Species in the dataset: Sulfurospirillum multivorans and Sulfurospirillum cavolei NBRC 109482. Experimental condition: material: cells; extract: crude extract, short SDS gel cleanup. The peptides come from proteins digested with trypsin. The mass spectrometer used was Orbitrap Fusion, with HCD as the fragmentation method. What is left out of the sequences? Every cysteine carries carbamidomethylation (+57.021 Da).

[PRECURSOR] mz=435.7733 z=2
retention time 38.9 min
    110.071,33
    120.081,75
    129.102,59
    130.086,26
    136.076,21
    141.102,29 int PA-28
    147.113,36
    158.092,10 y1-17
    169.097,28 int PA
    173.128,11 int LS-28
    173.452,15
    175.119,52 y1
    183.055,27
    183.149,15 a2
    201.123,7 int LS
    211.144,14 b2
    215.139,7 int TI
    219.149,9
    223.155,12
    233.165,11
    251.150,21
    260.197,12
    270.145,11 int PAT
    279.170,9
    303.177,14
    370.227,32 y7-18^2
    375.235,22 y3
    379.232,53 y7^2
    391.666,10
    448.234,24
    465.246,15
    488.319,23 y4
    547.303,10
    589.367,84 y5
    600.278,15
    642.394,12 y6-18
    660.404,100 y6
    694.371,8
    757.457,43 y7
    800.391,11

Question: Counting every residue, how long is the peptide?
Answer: The peptide has 8 residues.

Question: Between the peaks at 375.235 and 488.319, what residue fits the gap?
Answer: Taking the difference yields 113.084, in agreement with leucine or isoleucine (L/I), residue mass 113.084.

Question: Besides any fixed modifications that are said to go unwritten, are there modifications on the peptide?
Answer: The answer is no.

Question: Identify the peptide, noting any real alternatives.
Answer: LPATILSR
Probability correct: 99%